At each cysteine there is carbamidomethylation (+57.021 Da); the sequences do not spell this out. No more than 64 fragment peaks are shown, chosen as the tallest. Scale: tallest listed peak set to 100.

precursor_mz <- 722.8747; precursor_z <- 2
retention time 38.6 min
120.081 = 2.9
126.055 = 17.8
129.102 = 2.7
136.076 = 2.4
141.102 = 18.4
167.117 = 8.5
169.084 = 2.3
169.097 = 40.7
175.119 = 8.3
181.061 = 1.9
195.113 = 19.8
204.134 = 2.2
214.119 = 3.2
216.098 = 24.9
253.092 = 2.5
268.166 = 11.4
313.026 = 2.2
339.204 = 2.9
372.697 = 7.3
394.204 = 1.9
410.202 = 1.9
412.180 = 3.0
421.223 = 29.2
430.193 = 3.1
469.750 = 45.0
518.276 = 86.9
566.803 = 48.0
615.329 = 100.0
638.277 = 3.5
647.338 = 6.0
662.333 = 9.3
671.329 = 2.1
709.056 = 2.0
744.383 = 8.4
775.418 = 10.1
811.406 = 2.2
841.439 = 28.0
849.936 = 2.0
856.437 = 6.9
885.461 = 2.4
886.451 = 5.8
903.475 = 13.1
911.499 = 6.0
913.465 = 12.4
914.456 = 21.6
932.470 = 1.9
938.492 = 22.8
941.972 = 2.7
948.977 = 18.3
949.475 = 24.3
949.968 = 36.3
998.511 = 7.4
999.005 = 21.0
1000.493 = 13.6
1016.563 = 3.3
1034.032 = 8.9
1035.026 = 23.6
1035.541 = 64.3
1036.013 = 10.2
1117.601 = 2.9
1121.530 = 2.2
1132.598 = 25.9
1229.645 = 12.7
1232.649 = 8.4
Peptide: SQPPPPPPPMPFR (confidence 99%)
Modified residues: none | Chemical formula: C68H101N17O16S | Calculated monoisotopic mass: 1443.7333 Da | Intensity explained: 58% | Bond coverage: 8 of 12 | Protein's organism: Homo sapiens | Measured neutral mass: 1443.735 Da | Order taken from the database: S1-Q2, P9-F12
Fragment matches: immonium F (120.081), internal PP-CO (167.117), y1 (175.119), internal PP (195.113), b2 (216.098), y6(2+) (372.697), b4 (410.202), y7(2+) (421.223), y8(2+) (469.750), y9(2+) (518.276), y10(2+) (566.803), y11(2+) (615.329), y5 (647.338), y6 (744.383), y7 (841.439), y8 (938.492), y9 (1035.541), y10 (1132.598), y11 (1229.645)

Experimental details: Origin (species): Homo sapiens. Fragmentation was done with HCD.